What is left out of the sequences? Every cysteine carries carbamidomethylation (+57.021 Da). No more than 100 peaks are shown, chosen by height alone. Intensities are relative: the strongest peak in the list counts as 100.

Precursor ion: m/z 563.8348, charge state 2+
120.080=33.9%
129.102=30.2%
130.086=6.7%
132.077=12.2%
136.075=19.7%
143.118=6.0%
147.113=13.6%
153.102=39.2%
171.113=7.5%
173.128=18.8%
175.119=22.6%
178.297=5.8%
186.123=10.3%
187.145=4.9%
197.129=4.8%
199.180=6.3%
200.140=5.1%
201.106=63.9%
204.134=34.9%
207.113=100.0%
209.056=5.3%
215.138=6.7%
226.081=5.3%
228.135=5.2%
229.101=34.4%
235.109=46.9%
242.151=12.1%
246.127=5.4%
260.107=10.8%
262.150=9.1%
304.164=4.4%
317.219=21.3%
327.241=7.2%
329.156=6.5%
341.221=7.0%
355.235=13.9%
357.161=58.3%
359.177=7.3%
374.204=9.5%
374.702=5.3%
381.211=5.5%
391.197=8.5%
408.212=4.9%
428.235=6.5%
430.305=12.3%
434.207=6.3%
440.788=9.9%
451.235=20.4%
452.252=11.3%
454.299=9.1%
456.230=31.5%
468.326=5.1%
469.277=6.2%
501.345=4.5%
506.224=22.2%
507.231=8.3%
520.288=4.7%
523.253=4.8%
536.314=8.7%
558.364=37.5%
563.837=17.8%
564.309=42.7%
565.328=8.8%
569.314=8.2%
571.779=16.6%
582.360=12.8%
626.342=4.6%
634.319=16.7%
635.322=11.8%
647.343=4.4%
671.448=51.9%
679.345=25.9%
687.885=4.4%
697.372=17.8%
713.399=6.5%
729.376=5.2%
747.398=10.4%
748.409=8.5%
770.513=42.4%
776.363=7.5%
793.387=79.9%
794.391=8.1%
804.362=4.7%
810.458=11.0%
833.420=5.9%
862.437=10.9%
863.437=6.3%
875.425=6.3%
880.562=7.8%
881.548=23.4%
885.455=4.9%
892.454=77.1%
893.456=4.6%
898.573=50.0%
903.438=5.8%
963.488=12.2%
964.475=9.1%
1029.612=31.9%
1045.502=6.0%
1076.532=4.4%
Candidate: PMQVIGALIGK
Conf.: almost certain, 99%
Modifications: none; Theoretical neutral mass: 1125.6580 Da; Backbone bonds with an ion: 10 of 10; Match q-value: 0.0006
Assigned peaks: a2 = 201.106, b3 = 357.161, y7 = 671.448, y9 = 898.573, y8 = 770.513, y6 = 558.364, y2 = 204.134, b2 = 229.101, y10 = 1029.612, b4 = 456.230, y1-H2O = 129.102, y9-NH3 = 881.548, y3 = 317.219, precursor 2+ = 563.837, b7 = 697.372, internal-IGAL = 355.235, y1 = 147.113, y4 = 430.305, internal-IGA = 242.151, b8 = 810.458, y2-H2O = 186.123, b5 = 569.314, internal-MQV = 359.177, internal-QVI = 341.221, y1-NH3 = 130.086, a4 = 428.235, b6 = 626.342, y5 = 501.345

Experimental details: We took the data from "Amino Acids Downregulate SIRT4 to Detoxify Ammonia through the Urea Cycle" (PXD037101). The sample originates from Mus musculus. Sample conditions: material: liver; extract: carbamyl-lysine peptide immunoenrichment. The peptides come from proteins digested with trypsin. Instrument: Orbitrap Fusion Lumos; fragmentation: HCD.